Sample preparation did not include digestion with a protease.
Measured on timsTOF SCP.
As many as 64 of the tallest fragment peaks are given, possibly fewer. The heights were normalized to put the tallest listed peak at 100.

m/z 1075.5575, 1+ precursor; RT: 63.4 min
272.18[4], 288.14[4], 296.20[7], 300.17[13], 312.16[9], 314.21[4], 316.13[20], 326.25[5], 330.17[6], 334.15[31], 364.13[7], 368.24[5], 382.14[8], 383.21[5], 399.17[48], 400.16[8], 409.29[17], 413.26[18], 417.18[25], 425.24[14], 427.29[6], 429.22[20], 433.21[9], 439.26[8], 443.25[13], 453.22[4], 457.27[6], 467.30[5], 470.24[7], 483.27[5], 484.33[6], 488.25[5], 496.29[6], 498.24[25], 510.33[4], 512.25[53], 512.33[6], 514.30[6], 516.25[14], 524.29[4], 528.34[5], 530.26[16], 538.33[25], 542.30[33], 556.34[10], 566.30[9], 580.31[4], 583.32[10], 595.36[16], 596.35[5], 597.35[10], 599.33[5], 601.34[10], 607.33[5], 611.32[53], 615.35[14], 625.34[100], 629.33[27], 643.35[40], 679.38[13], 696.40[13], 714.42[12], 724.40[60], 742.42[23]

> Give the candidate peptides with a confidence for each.
#1 ILWETVPSM (99%)

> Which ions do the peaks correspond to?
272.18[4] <?>, 288.14[4] <?>, 296.20[7] <?>, 300.17[13] <?>, 312.16[9] <internal ETV-H2O>, 314.21[4] <?>, 316.13[20] <y3-H2O>, 326.25[5] <?>, 330.17[6] <internal ETV>, 334.15[31] <y3>, 364.13[7] <?>, 368.24[5] <?>, 382.14[8] <?>, 383.21[5] <?>, 399.17[48] <internal WET-H2O>, 400.16[8] <?>, 409.29[17] <?>, 413.26[18] <b3>, 417.18[25] <internal WET>, 425.24[14] <?>, 427.29[6] <?>, 429.22[20] <internal LWE>, 433.21[9] <y4>, 439.26[8] <?>, 443.25[13] <?>, 453.22[4] <?>, 457.27[6] <?>, 467.30[5] <?>, 470.24[7] <?>, 483.27[5] <?>, 484.33[6] <?>, 488.25[5] <?>, 496.29[6] <?>, 498.24[25] <?>, 510.33[4] <?>, 512.25[53] <?>, 512.33[6] <?>, 514.30[6] <?>, 516.25[14] <y5-H2O>, 524.29[4] <b4-H2O>, 528.34[5] <?>, 530.26[16] <internal LWET>, 538.33[25] <?>, 542.30[33] <b4>, 556.34[10] <?>, 566.30[9] <?>, 580.31[4] <?>, 583.32[10] <?>, 595.36[16] <?>, 596.35[5] <?>, 597.35[10] <?>, 599.33[5] <?>, 601.34[10] <?>, 607.33[5] <?>, 611.32[53] <?>, 615.35[14] <a5>, 625.34[100] <b5-H2O>, 629.33[27] <?>, 643.35[40] <b5>, 679.38[13] <?>, 696.40[13] <?>, 714.42[12] <a6>, 724.40[60] <b6-H2O>, 742.42[23] <b6>

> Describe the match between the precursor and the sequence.
The error is +7.7 ppm relative to the theoretical m/z of 1075.5492.